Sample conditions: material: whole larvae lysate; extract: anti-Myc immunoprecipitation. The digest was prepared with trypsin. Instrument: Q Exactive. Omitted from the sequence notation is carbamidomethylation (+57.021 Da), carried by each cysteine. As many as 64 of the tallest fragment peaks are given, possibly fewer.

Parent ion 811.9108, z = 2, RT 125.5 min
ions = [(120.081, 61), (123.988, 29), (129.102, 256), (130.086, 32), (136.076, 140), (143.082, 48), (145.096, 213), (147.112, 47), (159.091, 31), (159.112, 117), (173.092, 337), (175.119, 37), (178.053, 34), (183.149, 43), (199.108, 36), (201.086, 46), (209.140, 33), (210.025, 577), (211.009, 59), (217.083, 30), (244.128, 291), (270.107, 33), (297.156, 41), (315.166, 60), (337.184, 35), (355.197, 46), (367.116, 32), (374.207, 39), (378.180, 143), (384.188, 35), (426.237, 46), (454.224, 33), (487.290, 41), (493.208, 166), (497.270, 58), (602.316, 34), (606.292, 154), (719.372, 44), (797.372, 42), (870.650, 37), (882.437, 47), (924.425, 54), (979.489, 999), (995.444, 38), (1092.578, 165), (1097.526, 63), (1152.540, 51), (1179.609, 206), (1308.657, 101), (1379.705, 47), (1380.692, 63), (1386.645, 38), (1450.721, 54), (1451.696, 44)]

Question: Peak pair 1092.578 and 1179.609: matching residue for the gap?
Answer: The step is 87.031; serine (S) has residue mass 87.032 and matches it.

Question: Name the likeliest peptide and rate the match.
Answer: TAAAESLPYLLDCAK 0.99

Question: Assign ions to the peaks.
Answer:
| m/z | ion |
|---|---|
| 979.489 | y8 |
| 173.092 | b2 |
| 244.128 | b3 |
| 129.102 | y1-18 |
| 145.096 | a2 |
| 1179.609 | y10 |
| 493.208 | y4 |
| 1092.578 | y9 |
| 606.292 | y5 |
| 378.180 | y3 |
| 136.076 | imm Y |
| 1308.657 | y11 |
| 315.166 | b4 |
| 1450.721 | y13 |
| 143.082 | int. AA |
| 882.437 | y7 |
| 147.112 | y1 |
| 201.086 | int. AE |
| 719.372 | y6 |
| 297.156 | b4-18 |
| 487.290 | int. LPYL |
| 374.207 | int. LPY |
| 602.316 | int. PYLLD |
| 130.086 | y1-17 |
| 217.083 | int. ES |